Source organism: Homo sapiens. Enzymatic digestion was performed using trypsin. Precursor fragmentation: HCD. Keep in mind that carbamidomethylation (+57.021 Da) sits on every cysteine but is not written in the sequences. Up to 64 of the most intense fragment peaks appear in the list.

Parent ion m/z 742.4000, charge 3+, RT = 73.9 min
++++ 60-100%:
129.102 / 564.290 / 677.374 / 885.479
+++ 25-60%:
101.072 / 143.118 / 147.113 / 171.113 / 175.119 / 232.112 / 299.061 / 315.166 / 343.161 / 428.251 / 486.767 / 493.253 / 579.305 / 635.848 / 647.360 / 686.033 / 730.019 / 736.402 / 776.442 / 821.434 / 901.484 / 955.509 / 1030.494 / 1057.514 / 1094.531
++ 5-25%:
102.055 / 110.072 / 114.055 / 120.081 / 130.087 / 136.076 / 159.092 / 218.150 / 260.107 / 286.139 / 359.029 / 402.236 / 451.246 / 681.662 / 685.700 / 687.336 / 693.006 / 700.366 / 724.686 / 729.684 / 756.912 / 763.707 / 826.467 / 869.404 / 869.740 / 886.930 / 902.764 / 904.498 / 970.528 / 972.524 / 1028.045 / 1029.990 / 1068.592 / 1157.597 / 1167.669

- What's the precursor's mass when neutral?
  2224.178 Da [(m/z − 1.00728) × 3].

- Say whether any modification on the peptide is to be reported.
  No.

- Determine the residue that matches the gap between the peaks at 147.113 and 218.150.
  The observed gap, 71.037, agrees with the residue mass of alanine (A), 71.037.

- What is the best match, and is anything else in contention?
  GLDGIKELEIGQAGSQRAPSAK
Probability: 99%

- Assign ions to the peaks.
  101.072 is immonium Q, 102.055 is immonium E, 129.102 is y1-H2O, 130.087 is y1-NH3, 143.118 is a2, 147.113 is y1, 171.113 is b2, 218.150 is y2, 286.139 is b3, 315.166 is a4, 343.161 is b4, 402.236 is y4, 428.251 is int GIKE, 451.246 is y9²⁺, 486.767 is y10²⁺, 579.305 is y12²⁺, 635.848 is y13²⁺, 647.360 is y19³⁺, 685.700 is y20³⁺, 686.033 is y20³⁺ iso1, 700.366 is y14²⁺, 736.402 is p-H2O³⁺, 756.912 is y15²⁺, 821.434 is y16²⁺, 826.467 is b8, 885.479 is y17²⁺, 901.484 is y9, 955.509 is b9, 970.528 is y19²⁺, 972.524 is y10, 1028.045 is y20²⁺, 1068.592 is b10, 1157.597 is y12